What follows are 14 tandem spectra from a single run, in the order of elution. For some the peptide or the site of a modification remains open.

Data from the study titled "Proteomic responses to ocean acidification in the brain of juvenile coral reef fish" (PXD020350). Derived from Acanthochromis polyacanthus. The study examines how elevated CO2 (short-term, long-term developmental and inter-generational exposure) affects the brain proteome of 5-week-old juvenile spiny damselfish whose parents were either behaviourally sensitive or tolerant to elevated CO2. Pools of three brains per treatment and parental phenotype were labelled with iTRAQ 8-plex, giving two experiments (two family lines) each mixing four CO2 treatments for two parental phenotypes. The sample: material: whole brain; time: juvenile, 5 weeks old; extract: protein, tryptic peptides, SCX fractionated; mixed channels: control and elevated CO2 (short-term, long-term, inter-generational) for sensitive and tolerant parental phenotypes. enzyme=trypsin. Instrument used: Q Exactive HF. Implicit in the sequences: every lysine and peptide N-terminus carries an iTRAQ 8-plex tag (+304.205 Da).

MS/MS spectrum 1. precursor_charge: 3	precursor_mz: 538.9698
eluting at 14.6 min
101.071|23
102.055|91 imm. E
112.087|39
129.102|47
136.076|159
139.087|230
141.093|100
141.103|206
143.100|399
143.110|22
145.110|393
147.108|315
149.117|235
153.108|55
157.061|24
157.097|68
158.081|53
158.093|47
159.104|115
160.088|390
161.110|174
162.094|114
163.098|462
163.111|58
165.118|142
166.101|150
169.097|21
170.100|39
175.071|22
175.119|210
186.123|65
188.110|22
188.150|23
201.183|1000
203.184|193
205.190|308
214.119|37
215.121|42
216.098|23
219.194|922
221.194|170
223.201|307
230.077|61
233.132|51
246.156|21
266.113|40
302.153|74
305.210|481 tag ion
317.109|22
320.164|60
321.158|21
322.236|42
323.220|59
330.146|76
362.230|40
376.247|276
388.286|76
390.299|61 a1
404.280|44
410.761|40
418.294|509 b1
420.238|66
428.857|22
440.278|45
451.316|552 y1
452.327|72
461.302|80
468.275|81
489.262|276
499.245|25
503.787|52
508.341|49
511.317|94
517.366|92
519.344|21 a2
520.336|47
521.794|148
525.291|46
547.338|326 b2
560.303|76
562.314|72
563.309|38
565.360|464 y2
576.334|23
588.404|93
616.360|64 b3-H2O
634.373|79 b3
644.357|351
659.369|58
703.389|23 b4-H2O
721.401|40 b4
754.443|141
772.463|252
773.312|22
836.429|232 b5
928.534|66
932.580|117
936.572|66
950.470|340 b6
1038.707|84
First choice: LESSDNVNK with an M+1 precursor, probability 0.99
Share of listed intensity explained: 23%
Protein match: Plexin A3 (A0A3Q1EJD6)
Taxon: Acanthochromis polyacanthus
Neutral mass: 1613.888 Da (M+1 peak)

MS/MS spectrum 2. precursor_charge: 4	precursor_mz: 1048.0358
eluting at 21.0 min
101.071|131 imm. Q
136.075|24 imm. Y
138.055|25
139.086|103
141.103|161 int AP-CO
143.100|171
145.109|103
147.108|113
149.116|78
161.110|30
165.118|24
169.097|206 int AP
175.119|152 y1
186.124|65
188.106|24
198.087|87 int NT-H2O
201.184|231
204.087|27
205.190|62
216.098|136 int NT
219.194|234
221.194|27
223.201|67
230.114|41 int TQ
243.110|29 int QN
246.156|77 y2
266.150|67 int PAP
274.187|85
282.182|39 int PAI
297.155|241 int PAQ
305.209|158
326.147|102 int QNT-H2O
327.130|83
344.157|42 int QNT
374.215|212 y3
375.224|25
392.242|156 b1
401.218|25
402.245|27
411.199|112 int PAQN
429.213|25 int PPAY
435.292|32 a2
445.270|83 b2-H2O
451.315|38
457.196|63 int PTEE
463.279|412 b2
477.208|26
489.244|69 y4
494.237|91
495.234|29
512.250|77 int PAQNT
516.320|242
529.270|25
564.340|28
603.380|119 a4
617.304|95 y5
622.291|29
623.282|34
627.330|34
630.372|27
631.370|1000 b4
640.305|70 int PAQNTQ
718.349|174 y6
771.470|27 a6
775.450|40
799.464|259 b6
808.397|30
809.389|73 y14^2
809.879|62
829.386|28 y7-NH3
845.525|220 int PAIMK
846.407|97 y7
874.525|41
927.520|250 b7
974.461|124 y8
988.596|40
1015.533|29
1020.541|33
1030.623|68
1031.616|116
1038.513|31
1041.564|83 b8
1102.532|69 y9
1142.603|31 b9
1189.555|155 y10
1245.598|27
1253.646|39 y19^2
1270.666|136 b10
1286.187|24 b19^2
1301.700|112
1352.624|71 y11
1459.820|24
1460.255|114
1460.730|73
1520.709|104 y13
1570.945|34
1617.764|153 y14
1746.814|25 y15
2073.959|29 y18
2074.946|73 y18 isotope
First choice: SAPAPAQNTQPAIMKPTEEPPAYSQQQTQDQAR with an M+1 precursor, probability 0.99
Share of listed intensity explained: 66%
Protein match: Secretory carrier-associated membrane protein (SCAMP1, A0A3Q1FUX6)
Taxon: Acanthochromis polyacanthus
Neutral mass: 4188.114 Da (M+1 peak)

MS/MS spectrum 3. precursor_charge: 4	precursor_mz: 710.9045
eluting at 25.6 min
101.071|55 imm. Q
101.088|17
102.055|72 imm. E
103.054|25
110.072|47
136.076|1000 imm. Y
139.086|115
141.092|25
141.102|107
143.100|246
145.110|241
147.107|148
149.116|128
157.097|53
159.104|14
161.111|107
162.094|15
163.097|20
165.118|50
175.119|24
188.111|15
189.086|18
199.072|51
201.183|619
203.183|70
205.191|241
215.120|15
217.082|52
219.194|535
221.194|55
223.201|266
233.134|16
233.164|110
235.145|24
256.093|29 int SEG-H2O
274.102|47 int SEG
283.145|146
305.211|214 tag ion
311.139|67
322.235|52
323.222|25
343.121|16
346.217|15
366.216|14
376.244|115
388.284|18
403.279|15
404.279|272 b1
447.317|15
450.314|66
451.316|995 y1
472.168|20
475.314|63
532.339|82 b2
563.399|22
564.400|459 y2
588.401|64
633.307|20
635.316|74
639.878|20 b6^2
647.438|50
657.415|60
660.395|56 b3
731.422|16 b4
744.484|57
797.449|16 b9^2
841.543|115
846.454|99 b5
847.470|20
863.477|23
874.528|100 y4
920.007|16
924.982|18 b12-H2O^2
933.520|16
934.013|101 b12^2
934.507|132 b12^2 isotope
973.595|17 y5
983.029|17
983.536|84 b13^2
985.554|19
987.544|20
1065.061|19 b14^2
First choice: VQQADKVSEGSEVYFLK with an M+1 precursor, probability 0.99
Share of listed intensity explained: 45%
Neutral mass: 2839.589 Da (M+1 peak)

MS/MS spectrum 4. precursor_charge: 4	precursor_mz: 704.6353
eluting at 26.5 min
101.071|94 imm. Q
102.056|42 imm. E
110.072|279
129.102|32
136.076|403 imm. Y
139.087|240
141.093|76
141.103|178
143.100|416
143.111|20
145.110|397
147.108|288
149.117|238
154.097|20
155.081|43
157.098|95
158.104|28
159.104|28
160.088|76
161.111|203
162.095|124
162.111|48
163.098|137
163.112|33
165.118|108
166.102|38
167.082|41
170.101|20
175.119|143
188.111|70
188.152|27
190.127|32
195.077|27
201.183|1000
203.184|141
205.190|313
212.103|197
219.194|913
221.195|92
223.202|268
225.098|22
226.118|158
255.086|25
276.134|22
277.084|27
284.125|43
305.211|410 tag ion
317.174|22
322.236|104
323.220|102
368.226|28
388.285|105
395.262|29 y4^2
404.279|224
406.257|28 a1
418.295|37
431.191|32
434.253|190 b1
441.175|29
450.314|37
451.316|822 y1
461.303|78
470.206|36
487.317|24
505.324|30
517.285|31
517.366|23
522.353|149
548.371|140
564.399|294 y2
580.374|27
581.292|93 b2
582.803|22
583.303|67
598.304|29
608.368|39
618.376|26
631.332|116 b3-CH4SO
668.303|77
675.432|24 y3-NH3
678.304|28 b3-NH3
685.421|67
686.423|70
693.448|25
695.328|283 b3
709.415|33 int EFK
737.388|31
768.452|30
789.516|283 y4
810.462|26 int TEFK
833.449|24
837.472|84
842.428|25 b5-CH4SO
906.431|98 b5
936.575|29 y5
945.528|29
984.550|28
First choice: EM(+15.99)NPNYTEFKFPQIK with an M+1 precursor, probability 0.95
Share of listed intensity explained: 28%
Neutral mass: 2814.512 Da (M+1 peak)

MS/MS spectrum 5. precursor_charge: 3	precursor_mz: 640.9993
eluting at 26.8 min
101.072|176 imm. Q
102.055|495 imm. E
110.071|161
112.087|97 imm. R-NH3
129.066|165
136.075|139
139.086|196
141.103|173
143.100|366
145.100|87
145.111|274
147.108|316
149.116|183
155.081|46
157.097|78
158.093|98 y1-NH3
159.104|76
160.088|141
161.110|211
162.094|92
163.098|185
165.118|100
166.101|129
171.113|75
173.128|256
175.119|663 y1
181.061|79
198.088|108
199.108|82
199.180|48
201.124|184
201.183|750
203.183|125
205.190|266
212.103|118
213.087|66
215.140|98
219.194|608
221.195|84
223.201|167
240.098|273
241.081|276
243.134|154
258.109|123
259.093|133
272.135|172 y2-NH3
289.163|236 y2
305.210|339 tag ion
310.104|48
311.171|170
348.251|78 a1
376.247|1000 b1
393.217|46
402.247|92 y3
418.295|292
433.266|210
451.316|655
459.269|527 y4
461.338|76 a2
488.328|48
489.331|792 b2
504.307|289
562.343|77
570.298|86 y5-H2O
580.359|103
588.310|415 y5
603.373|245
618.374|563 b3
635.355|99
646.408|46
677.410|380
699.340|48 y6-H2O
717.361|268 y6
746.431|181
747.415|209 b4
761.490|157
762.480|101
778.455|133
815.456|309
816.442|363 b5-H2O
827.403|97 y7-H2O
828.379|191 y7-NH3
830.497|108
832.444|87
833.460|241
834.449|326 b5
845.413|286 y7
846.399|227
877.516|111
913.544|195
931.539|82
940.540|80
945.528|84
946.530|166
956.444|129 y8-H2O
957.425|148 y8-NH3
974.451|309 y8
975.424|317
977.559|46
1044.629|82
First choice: AIEQ(+0.98)SIEQEEGLNR, probability 0.55 or AIEQSIEQEEGLNR with an M+1 precursor, probability 0.40
Protein match: Syntaxin-1B (A0A3Q1HTA1)
Taxon: Acanthochromis polyacanthus
Neutral mass: 1919.976 Da

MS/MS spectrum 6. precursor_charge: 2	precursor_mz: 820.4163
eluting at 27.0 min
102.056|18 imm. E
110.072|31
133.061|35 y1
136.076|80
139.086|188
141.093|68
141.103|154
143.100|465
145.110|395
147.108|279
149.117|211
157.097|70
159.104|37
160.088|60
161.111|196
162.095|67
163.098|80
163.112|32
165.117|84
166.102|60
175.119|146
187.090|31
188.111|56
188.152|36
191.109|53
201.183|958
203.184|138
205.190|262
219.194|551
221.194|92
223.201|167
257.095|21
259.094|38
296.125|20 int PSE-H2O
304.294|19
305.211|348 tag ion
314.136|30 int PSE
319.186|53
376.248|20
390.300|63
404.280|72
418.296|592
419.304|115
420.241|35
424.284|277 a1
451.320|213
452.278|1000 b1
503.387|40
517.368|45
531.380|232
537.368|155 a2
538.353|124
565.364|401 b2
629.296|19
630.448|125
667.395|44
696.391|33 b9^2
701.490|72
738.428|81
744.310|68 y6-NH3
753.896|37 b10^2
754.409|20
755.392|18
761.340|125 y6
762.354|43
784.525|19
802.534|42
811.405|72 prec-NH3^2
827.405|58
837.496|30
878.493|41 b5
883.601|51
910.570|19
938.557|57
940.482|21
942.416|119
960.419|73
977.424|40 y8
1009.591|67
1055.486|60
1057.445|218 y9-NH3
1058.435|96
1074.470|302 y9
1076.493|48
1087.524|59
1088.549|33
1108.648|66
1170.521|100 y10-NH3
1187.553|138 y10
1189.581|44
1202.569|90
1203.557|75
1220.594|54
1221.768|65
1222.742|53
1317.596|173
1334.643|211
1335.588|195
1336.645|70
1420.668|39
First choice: FLPSELREDDN with an M+1 precursor, probability 0.98
Share of listed intensity explained: 27%
Neutral mass: 1638.818 Da (M+1 peak)

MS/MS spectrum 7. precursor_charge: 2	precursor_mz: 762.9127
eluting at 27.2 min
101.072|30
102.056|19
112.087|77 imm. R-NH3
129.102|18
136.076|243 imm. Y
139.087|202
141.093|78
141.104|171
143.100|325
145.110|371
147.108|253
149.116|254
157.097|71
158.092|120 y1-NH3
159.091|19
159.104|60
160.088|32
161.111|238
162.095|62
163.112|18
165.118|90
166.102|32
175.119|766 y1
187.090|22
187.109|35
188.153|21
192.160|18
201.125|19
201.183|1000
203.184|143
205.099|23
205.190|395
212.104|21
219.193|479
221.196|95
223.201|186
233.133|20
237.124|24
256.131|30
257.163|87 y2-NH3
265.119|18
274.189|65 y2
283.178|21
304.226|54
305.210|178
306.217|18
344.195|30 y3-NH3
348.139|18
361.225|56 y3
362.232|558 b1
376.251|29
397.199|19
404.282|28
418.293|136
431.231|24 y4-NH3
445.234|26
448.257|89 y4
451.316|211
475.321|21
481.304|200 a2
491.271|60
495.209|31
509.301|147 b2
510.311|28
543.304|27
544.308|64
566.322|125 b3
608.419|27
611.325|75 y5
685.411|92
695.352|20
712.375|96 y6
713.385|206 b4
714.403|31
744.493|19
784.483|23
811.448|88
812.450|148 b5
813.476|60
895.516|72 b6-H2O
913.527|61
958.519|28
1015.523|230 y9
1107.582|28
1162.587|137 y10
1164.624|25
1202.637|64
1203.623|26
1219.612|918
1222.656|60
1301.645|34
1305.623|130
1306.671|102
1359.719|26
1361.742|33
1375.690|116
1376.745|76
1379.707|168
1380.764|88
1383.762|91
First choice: GFGFVTYSSVR with an M+1 precursor, probability 0.99
Share of listed intensity explained: 30%
Neutral mass: 1523.811 Da (M+1 peak)

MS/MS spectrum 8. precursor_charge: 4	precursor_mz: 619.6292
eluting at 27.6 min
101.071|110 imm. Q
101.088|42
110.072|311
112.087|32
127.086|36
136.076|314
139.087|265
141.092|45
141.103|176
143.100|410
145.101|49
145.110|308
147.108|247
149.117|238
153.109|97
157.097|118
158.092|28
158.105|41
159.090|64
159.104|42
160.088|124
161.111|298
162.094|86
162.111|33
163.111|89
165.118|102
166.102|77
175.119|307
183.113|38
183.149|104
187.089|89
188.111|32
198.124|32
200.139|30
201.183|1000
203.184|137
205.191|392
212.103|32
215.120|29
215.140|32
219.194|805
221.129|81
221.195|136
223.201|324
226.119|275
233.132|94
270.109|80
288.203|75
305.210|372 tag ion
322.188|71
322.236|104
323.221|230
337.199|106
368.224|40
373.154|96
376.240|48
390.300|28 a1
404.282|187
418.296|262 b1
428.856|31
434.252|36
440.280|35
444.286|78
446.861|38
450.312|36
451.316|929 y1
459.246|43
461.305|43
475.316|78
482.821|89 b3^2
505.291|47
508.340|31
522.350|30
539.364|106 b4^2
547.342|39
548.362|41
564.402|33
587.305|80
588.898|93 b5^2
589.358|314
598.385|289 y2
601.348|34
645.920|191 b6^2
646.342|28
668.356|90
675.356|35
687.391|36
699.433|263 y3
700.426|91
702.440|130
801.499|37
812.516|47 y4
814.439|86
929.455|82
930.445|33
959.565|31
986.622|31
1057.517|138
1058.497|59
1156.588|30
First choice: LKNIVNPQM(+15.99)ITFK with an M+1 precursor, probability 0.98
Share of listed intensity explained: 21%
Protein match: palmitoyl-protein hydrolase (A0A3Q1EQV5)
Taxon: Acanthochromis polyacanthus
Neutral mass: 2474.488 Da (M+1 peak)

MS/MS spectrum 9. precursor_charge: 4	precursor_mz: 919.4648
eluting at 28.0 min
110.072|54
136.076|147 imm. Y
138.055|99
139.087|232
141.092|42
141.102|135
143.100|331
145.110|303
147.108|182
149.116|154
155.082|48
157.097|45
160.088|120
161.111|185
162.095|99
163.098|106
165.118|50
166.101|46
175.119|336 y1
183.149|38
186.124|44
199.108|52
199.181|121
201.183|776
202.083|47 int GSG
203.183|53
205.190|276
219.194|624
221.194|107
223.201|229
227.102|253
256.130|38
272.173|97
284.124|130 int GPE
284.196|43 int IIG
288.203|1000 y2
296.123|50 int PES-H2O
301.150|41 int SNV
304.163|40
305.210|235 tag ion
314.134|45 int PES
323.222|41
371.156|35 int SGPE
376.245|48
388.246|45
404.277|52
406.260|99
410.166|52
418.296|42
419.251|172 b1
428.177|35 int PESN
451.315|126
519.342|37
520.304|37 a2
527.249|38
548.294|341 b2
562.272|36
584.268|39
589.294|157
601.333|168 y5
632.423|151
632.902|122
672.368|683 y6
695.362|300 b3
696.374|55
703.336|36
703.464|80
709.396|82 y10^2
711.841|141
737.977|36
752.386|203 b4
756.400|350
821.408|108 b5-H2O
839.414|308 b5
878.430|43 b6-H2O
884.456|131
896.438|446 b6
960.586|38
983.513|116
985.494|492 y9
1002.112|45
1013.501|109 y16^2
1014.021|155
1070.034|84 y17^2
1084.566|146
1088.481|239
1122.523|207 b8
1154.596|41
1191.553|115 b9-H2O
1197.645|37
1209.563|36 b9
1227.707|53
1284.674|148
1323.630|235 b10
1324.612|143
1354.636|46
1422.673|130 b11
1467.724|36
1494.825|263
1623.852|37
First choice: NEFGSGPESNVIIGYSGEDKPTDAPTDLR with an M+1 precursor, probability 0.99
Share of listed intensity explained: 43%
Neutral mass: 3673.830 Da (M+1 peak)

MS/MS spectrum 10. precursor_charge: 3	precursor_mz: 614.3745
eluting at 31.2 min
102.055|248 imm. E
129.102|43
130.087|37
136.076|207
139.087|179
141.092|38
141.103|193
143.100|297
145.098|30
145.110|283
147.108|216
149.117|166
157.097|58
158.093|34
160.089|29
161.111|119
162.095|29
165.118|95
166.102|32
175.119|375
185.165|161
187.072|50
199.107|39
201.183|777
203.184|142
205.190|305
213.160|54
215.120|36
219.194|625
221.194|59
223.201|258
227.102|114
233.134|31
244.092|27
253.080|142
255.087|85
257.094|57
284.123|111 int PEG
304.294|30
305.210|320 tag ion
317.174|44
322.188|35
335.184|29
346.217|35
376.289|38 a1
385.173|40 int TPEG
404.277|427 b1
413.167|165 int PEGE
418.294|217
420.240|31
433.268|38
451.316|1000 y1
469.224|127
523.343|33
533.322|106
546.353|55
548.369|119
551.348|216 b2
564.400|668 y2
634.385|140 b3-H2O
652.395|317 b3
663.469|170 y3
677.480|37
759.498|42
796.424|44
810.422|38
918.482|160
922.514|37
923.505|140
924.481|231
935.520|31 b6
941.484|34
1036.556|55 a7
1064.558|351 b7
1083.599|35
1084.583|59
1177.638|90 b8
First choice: VFTPEGELVLK with an M+1 precursor, probability 0.99
Share of listed intensity explained: 38%
Neutral mass: 1840.102 Da (M+1 peak)

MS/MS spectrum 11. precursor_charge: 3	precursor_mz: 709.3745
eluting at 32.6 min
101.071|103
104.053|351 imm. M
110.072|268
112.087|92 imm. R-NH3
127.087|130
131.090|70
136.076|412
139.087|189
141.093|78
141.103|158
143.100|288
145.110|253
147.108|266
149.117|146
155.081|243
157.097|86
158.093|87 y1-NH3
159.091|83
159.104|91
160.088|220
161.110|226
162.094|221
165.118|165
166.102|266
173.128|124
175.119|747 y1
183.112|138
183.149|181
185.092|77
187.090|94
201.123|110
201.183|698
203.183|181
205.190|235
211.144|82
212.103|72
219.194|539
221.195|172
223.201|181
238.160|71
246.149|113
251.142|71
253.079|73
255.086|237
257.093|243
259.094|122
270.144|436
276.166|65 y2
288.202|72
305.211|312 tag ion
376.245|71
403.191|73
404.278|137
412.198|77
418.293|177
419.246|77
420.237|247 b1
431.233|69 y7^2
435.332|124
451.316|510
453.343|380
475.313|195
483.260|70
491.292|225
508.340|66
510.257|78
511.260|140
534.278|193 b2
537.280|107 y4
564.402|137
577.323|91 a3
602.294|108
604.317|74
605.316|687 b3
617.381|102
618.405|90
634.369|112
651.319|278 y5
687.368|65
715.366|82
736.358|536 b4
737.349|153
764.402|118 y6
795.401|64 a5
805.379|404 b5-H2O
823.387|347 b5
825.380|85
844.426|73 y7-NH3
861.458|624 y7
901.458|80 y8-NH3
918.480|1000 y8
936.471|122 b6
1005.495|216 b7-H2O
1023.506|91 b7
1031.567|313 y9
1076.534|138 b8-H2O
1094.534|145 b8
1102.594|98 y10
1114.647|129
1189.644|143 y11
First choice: DNAMSLSAIGPINNFTR with an M+1 precursor, probability 0.99
Share of listed intensity explained: 40%
Neutral mass: 2125.102 Da (M+1 peak)

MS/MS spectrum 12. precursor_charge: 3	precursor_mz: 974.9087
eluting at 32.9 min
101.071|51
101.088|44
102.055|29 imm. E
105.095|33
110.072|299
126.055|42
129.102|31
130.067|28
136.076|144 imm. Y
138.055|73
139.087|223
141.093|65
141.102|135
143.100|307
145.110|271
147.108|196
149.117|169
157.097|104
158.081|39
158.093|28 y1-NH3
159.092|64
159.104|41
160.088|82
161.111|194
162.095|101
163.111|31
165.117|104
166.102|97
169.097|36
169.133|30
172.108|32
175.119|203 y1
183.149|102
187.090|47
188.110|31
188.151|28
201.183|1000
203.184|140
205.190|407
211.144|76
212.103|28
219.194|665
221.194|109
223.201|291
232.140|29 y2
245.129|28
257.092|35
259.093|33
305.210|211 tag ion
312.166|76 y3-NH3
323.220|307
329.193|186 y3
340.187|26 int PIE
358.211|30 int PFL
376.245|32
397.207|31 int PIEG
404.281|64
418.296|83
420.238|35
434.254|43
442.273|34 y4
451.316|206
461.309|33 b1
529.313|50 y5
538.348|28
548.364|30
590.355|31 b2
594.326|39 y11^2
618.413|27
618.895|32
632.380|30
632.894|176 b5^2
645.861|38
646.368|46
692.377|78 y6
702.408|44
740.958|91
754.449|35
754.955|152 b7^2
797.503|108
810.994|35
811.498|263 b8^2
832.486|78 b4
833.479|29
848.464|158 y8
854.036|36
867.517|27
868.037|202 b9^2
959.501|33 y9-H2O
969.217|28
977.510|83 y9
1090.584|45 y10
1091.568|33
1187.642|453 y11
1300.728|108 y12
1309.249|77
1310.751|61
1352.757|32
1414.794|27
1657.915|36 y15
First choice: RELEKPFLLPIEGVYSIPGR with an M+1 precursor, probability 0.99
Share of listed intensity explained: 29%
Protein match: Elongation factor Tu (A0A3Q1FWW2)
Taxon: Acanthochromis polyacanthus
Neutral mass: 2921.704 Da (M+1 peak)

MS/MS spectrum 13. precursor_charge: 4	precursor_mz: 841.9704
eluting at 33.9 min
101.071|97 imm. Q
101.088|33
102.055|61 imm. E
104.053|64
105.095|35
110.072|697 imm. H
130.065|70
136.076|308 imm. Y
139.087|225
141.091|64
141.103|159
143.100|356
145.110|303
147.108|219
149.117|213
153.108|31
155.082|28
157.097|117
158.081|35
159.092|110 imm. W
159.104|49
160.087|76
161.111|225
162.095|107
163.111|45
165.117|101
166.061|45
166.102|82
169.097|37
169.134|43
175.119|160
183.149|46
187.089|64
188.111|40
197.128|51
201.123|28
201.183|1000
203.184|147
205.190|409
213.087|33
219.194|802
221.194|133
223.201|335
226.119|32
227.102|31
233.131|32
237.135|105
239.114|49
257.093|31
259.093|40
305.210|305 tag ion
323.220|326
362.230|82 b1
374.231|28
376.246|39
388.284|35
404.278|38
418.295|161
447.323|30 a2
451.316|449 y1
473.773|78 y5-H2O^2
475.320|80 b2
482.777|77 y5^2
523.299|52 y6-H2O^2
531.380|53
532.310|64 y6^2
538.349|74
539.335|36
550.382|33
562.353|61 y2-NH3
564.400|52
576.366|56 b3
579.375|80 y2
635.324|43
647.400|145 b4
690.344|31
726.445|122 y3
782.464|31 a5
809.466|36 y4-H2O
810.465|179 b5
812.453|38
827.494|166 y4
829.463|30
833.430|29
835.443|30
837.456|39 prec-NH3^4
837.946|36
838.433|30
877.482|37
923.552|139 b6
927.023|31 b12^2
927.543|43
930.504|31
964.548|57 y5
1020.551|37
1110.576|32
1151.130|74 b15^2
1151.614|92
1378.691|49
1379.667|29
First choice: GLTAYLPGKDEVWFDVHTFQK with an M+1 precursor, probability 0.99
Share of listed intensity explained: 32%
Neutral mass: 3363.852 Da (M+1 peak)

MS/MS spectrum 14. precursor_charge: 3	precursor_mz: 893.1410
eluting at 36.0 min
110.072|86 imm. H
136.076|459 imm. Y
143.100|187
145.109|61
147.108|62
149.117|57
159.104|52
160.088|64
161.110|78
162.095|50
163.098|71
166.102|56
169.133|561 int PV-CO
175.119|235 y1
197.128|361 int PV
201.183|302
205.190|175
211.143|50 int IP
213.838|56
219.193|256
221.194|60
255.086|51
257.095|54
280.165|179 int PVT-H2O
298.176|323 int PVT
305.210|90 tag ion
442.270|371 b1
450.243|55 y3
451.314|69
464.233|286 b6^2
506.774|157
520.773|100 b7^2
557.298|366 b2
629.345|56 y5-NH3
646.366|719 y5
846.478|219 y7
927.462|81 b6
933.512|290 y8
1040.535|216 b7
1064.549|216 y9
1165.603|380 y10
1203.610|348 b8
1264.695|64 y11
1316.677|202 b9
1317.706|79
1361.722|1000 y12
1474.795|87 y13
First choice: HN(+0.98)GAQNLYIPVTMSSIPVFQR, probability 0.95
Precursor error: +0.4 ppm
Share of listed intensity explained: 79%
Neutral mass: 2676.401 Da